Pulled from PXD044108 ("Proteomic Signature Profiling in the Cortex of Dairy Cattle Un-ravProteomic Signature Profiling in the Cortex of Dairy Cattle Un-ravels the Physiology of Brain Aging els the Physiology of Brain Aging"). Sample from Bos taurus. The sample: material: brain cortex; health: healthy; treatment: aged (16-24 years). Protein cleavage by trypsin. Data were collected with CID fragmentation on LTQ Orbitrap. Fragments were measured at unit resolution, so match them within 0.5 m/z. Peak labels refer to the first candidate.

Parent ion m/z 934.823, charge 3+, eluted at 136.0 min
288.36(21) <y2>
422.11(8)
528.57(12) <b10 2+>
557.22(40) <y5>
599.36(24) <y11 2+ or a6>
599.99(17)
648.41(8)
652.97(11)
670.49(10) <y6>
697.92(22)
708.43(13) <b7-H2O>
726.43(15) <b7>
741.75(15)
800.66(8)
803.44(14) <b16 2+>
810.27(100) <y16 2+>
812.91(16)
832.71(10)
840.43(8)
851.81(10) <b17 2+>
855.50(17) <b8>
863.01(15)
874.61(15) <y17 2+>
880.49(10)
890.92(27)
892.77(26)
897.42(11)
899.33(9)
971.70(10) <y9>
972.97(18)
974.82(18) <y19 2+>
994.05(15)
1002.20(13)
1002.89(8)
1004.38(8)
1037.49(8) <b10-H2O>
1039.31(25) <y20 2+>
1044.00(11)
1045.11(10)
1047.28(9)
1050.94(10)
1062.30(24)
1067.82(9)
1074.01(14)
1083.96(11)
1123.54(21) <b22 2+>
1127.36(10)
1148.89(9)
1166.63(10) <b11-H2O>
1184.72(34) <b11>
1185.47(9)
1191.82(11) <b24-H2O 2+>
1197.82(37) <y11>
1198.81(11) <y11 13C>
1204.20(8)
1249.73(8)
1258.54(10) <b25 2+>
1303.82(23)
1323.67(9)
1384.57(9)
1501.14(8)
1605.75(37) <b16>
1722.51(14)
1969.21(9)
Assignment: AIVLETVEAEEPAGPVPETEALPGDLR (prob. 90%)
Modifications: none
Elemental formula: C123H200N30O44
Calculated monoisotopic mass: 2801.4335 Da
Explained intensity: 51%
Protein's organism: Bos taurus
Precursor neutral mass: 2801.447 Da
Stretches of unproven order: A1-V7, A9-E10, P12-V16, T19-A21, P23-D25, L26-R27